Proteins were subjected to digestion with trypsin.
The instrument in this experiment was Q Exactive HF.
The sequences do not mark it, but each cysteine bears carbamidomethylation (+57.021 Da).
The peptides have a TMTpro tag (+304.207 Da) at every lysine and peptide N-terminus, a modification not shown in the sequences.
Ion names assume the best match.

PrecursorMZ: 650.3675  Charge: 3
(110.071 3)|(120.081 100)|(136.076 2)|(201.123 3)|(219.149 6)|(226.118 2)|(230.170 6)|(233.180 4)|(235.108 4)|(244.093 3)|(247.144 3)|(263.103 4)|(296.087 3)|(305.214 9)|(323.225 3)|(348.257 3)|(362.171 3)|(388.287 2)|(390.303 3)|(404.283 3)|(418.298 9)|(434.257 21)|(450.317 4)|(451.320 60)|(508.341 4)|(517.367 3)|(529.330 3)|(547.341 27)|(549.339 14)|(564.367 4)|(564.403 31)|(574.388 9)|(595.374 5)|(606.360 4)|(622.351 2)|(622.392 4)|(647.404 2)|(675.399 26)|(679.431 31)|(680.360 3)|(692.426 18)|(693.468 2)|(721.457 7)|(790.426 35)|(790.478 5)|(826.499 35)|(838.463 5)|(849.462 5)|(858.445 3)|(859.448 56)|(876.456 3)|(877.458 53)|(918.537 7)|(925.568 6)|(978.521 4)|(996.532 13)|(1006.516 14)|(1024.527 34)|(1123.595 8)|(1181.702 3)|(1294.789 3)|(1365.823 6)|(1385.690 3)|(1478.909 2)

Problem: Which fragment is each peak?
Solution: y1+ (451.320), y2+ (564.403), y3+ (679.431), y4+ (826.499), y5+ (925.568), b1+ (434.257), b2+ (547.341), b3+ (675.399), b4+ (790.426), b5+ (877.458), b6+ (1024.527), b7+ (1123.595), b9+ (1385.690), b2-H2O+ (529.330), b5-H2O+ (859.448), b6-H2O+ (1006.516), a3+ (647.404), a5+ (849.462), a6+ (996.532), internal-FV-CO (219.149), internal-SF (235.108), internal-QD (244.093), internal-FV (247.144), internal-FD (263.103), internal-VFD (362.171), immonium F (120.081), cleaved tag (305.214)

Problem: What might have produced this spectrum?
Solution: ELQDSFVFDIK (prob. 0.99)

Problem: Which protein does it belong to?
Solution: GRB2-associated-binding protein 2 (Gab2, Q9EQH1), residues 81 to 91.